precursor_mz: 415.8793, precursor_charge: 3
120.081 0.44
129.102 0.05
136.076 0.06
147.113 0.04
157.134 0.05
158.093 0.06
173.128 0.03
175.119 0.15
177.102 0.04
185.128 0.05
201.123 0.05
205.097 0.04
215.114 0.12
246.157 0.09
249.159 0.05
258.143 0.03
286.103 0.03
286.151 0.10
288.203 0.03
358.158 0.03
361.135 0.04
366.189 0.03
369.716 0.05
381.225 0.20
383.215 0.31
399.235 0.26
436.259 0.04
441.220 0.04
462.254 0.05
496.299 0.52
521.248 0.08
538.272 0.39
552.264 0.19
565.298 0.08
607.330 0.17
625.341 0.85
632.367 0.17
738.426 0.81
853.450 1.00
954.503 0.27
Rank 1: FGSTDLELHAR
Probability: 0.99
Other candidates: none close
PTMs: none | Chemical formula: C54H84N16O18 | Precursor error: +0.9 ppm | Matched intensity: 69% | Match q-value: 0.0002 | Precursor neutral mass: 1244.616 Da | Order taken from the database: F1-G2
Fragment assignments:
120.081 0.44 [imm F]
129.102 0.05 [?]
136.076 0.06 [?]
147.113 0.04 [?]
157.134 0.05 [?]
158.093 0.06 [y1-NH3]
173.128 0.03 [?]
175.119 0.15 [y1]
177.102 0.04 [a2]
185.128 0.05 [?]
201.123 0.05 [?]
205.097 0.04 [b2]
215.114 0.12 [?]
246.157 0.09 [y2]
249.159 0.05 [?]
258.143 0.03 [?]
286.103 0.03 [?]
286.151 0.10 [?]
288.203 0.03 [?]
358.158 0.03 [int. DLE]
361.135 0.04 [int. GSTD]
366.189 0.03 [y3-NH3]
369.716 0.05 [y6²⁺]
381.225 0.20 [?]
383.215 0.31 [y3]
399.235 0.26 [?]
436.259 0.04 [?]
441.220 0.04 [?]
462.254 0.05 [?]
496.299 0.52 [y4]
521.248 0.08 [?]
538.272 0.39 [?]
552.264 0.19 [?]
565.298 0.08 [?]
607.330 0.17 [y5-H2O]
625.341 0.85 [y5]
632.367 0.17 [?]
738.426 0.81 [y6]
853.450 1.00 [y7]
954.503 0.27 [y8]

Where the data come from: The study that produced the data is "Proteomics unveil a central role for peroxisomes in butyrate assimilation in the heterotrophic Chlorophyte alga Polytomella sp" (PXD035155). The biological material was derived from Polytomella sp. SAG 198.80. Conditions of this sample: strain: SAG 198.80; material: cells; medium: HAP medium with acetate (1 gC/L); time: exponential growth phase. The proteins had been digested by trypsin. The mass spectrometer was Q Exactive HF.